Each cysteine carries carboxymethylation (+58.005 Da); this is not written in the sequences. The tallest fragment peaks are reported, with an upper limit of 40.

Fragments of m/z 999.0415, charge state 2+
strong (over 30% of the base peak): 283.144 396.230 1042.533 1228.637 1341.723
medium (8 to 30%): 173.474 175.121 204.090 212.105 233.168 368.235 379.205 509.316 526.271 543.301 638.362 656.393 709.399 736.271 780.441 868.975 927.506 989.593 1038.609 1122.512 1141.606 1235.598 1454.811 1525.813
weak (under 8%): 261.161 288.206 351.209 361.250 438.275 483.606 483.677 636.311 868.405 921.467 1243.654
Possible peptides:
* FLPNALISVDFAANYLTK 0.99
Modifications: none
Chemical formula: C95H145N21O26
Theoretical neutral mass: 1996.0670 Da
Share of listed intensity explained: 67%
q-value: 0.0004
Neutral mass: 1996.068 Da
Matched peaks: 361.250 (y3); 638.362 (y5); 709.399 (y6); 780.441 (y7); 927.506 (y8); 1042.533 (y9); 1141.606 (y10); 1228.637 (y11); 1341.723 (y12); 1454.811 (y13); 868.975 (y16^2); 261.161 (b2); 543.301 (b5); 526.271 (b5-NH3); 233.168 (a2); 212.105 (internal PN); 283.144 (internal PNA); 396.230 (internal LPNA); 509.316 (internal PNALI)

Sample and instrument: The sample was sourced from Sus scrofa. Sample details: material: small intestinal submucosa; treatment: decellularized (commercial). Digest: trypsin. Instrument: Orbitrap Fusion.